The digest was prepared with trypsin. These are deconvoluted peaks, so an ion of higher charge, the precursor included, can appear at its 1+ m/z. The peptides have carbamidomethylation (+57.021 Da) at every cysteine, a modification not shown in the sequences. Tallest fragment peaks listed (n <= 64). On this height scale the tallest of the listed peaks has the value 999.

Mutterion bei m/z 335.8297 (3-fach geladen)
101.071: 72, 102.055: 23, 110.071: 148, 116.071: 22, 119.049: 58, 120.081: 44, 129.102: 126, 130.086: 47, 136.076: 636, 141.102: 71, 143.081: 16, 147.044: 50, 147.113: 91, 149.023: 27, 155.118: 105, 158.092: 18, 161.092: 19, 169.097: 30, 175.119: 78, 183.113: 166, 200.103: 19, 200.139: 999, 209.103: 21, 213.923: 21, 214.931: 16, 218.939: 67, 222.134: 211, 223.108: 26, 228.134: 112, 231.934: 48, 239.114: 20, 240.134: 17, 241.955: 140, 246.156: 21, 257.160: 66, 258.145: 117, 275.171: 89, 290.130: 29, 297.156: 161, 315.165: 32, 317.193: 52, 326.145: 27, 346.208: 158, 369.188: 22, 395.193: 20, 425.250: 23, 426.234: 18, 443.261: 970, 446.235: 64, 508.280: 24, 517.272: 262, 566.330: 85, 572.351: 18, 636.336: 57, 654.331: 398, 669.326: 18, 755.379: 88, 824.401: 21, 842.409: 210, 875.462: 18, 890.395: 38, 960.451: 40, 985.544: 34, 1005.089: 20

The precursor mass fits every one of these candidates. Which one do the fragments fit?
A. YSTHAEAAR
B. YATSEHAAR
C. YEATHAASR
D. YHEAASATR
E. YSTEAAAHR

YSTHAEAAR, listed as A.

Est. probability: 0.99
Annotation:
175.119  y1
246.156  y2
317.193  y3
446.235  y4
517.272  y5
654.331  y6
755.379  y7
842.409  y8
158.092  y1-NH3
369.188  y7-H2O^2
824.401  y8-H2O
223.108  a2
326.145  STH internal
102.055  imm. E
110.071  imm. H
136.076  imm. Y